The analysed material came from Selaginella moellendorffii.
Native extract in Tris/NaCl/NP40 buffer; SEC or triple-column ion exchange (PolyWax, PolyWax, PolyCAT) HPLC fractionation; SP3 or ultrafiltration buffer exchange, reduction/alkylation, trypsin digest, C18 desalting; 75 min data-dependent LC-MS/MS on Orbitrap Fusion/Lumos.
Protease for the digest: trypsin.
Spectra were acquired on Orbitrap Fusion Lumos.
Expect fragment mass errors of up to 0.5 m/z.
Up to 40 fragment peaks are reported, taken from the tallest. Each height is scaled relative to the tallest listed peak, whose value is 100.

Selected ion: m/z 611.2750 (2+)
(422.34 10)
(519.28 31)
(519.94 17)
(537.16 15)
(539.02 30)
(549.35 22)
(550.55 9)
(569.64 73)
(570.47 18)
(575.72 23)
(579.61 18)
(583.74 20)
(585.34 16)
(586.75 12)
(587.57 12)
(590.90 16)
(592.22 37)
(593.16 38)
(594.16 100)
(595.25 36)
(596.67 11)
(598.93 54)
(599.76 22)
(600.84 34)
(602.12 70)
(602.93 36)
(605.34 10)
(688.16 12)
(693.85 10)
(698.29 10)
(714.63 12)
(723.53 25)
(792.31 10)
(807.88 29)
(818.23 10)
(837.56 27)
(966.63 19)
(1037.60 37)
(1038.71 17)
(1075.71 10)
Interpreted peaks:
mz,ion
422.34,y4
723.53,y7 +EGD
837.56,y8 +N
966.63,y9 +E
1037.60,y10 +A
519.28,y10^2+
1075.71,b11
602.12,prec-H2O^2+
1038.71,y10 iso1
Interpretation: ALAENEGDGM(ox)AK 0.99
Mods: oxidation on M10
Calculated monoisotopic mass: 1220.5343 Da
Bonds covered: 6 of 11
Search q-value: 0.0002